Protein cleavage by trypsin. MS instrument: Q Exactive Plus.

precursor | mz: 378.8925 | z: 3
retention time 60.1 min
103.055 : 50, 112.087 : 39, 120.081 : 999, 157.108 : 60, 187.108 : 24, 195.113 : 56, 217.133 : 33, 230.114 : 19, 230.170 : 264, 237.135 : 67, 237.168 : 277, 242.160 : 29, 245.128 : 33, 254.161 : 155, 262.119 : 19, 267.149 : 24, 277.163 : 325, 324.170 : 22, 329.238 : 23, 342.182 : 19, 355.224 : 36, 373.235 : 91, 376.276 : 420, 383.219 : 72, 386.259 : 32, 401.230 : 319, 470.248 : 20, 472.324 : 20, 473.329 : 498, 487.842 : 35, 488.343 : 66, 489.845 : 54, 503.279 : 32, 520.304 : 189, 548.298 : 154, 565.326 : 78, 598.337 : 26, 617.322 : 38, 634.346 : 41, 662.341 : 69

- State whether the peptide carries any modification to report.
  Modified: yes (a TMT 6/10/11-plex tag on K7).

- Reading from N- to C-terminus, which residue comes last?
  K, lysine.

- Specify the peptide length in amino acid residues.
  7 residues long.

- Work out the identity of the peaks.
  y1 +K[+229.1629] 376.276, y2 +P 473.329, y2^2 237.168, b2 +RP 254.161, b3 +F 401.230, b4 +F 548.298, b5 +N 662.341, b2-NH3 237.135, b3-H2O 383.219, a3 373.235, a4 520.304, a5 634.346, internal PF-CO 217.133, internal PF 245.128, internal FN 262.119, imm(R-NH3) 112.087, imm(F) 120.081, cleaved tag 230.170

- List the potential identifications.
  RPFFNPK[+229.1629]
How sure: firm, 98%

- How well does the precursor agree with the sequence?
  Error +0.7 ppm vs. calculated m/z 378.8922.

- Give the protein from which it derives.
  Clusterin (CLU, P25473), residues 215 to 221.

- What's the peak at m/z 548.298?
  The m/z 548.298 peak is b4, meaning the first 4 residues (RPFF), charge 1+.